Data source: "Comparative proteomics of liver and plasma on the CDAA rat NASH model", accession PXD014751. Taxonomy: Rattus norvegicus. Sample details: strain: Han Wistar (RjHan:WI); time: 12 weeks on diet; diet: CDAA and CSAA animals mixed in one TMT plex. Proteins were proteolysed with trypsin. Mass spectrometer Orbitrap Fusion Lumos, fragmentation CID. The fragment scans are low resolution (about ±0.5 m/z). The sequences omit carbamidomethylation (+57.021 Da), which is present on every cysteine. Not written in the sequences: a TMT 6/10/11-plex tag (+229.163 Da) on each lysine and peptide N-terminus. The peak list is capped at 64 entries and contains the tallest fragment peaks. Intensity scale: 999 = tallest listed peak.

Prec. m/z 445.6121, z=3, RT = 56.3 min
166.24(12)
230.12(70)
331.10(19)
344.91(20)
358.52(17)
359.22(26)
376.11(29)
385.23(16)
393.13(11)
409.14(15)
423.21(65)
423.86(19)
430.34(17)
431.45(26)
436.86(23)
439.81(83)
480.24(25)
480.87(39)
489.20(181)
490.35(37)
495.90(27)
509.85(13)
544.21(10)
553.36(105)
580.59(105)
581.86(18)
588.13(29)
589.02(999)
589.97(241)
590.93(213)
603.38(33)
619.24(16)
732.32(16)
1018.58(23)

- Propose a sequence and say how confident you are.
  M(+15.99)LELARK
Conf.: 95%
Alternatives: none

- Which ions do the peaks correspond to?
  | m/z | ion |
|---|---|
| 439.81 | precursor-H2O 3+ |
| 423.21 | y5 2+ |
| 603.38 | y3 |
| 376.11 | y1 |
| 732.32 | b4 |

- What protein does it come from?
  Nucleolar MIF4G domain-containing protein 1 (Nom1, A0A8I6AUC8), residues 622 to 628.